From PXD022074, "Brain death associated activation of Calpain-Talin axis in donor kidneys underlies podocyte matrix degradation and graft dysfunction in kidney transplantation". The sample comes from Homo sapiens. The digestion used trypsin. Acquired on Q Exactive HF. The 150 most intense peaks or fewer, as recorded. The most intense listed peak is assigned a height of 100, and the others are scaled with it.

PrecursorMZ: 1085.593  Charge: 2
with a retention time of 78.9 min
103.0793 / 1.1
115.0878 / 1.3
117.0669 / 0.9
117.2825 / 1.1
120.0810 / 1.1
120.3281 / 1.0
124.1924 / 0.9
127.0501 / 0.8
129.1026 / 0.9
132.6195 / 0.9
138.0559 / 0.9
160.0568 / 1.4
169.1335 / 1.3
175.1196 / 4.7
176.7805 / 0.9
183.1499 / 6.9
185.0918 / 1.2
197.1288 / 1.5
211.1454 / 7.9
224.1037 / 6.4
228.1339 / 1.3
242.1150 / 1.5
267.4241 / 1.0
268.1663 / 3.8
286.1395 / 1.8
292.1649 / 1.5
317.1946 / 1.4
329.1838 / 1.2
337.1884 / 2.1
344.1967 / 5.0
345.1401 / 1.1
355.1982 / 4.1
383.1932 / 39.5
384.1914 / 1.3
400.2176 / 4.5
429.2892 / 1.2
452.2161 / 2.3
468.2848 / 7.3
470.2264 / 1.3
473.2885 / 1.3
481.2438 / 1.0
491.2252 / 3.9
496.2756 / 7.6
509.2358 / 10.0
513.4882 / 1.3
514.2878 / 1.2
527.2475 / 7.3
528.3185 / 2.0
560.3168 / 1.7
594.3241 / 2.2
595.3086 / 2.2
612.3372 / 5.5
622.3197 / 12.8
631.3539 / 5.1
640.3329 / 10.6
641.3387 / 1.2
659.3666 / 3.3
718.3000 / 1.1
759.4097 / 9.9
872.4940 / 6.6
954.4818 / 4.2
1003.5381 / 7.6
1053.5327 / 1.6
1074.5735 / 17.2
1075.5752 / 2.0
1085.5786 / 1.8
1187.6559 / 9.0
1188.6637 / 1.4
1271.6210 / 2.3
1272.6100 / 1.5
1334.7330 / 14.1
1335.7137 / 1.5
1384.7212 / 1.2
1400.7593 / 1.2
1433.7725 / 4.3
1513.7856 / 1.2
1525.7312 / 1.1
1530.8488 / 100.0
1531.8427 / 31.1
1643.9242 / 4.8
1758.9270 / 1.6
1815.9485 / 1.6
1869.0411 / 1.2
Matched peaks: 117.0669 a2, 120.0810 Imm-F, 127.0501 b2-H2O, 169.1335 internal PV-CO, 175.1196 y1, 183.1499 internal PL-CO, 185.0918 internal SP, 197.1288 internal PV, 211.1454 internal PL, 224.1037 b3-H2O, 228.1339 internal GVA, 242.1150 b3, 268.1663 internal PLG, 286.1395 internal LGD, 317.1946 y3, 337.1884 b4-H2O, 344.1967 internal PVF, 355.1982 b4, 383.1932 internal PLGD, 400.2176 internal IQAS, 473.2885 y5, 496.2756 internal PLGDI, 509.2358 b6-H2O, 527.2475 b6, 528.3185 internal PVFIA, 560.3168 y6, 594.3241 y12²⁺, 612.3372 a7, 622.3197 b7-H2O, 631.3539 y7, 640.3329 b7, 641.3387 b7 13C, 759.4097 y8, 872.4940 y9, 1003.5381 y10, 1074.5735 y11, 1075.5752 y11 13C, 1187.6559 y12, 1188.6637 y12 13C, 1334.7330 y13, 1433.7725 y14, 1530.8488 y15, 1531.8427 y15 13C, 1643.9242 y16
Peptide matches: {"GSPLGDIPVFIAMIQASGVAAR": "98%"}
Formula: C97H160N26O28S | Backbone bonds with an ion: 16 of 21 | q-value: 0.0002 | Protein's organism: Homo sapiens | Measured neutral mass: 2169.171 Da